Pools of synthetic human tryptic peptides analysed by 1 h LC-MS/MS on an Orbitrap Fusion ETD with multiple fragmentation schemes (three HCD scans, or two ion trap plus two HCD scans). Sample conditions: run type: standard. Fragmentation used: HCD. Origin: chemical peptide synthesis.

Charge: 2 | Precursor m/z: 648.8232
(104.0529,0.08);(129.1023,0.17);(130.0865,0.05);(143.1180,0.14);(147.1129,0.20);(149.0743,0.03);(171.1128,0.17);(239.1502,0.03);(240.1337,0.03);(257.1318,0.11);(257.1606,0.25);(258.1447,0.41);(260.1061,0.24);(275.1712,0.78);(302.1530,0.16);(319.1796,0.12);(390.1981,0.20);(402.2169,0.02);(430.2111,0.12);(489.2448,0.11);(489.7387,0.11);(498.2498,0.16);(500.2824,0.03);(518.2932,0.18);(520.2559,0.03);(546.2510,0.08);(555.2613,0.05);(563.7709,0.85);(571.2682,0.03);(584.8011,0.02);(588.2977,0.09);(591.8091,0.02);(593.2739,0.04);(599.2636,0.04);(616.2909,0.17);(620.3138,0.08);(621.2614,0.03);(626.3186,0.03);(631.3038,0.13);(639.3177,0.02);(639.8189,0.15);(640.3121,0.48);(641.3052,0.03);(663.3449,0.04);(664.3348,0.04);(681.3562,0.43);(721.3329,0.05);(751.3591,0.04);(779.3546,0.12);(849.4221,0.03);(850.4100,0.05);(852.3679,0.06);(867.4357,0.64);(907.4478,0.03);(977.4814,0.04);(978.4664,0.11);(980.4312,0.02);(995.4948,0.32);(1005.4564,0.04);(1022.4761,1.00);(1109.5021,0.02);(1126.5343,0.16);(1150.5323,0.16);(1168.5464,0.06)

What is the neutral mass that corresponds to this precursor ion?
Subtract 1.00728 from the m/z and multiply the result by 2: 1295.632 Da.

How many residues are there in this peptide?
Peptide length = 10 residues.

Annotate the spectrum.
y1 = 147.1129, y2 = 275.1712, y3 = 390.1981, y4 = 518.2932, y5 = 681.3562, y6 = 867.4357, y7 = 995.4948, y7++ = 498.2498, y8 = 1126.5343, y8++ = 563.7709, y9++ = 620.3138, b2 = 171.1128, b3 = 302.1530, b4 = 430.2111, b5 = 616.2909, b6 = 779.3546, b7 = 907.4478, b8 = 1022.4761, b9 = 1150.5323, y1-H2O = 129.1023, y1-NH3 = 130.0865, y2-H2O = 257.1606, y2-NH3 = 258.1447, y4-H2O = 500.2824, y5-H2O = 663.3449, y5-NH3 = 664.3348, y6-H2O = 849.4221, y6-NH3 = 850.4100, y7-H2O = 977.4814, y7-NH3 = 978.4664, y7-H2O++ = 489.2448, y7-NH3++ = 489.7387, y8-NH3 = 1109.5021, y8-NH3++ = 555.2613, b5-NH3 = 599.2636, b8-NH3 = 1005.4564, a2 = 143.1180, a4 = 402.2169, a5 = 588.2977, a6 = 751.3591, prec-H2O++ = 639.8189, prec-NH3++ = 640.3121, int. MQ = 260.1061, int. WYKD = 593.2739, imm(M) = 104.0529

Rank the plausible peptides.
GLMQWYKDQK
Conf.: 99%

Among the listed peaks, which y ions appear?
y1, y2, y3, y4, y5, y6, y7, y8 and y9.

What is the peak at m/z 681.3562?
m/z 681.3562 is y5: the last 5 residues (YKDQK), charge 1+.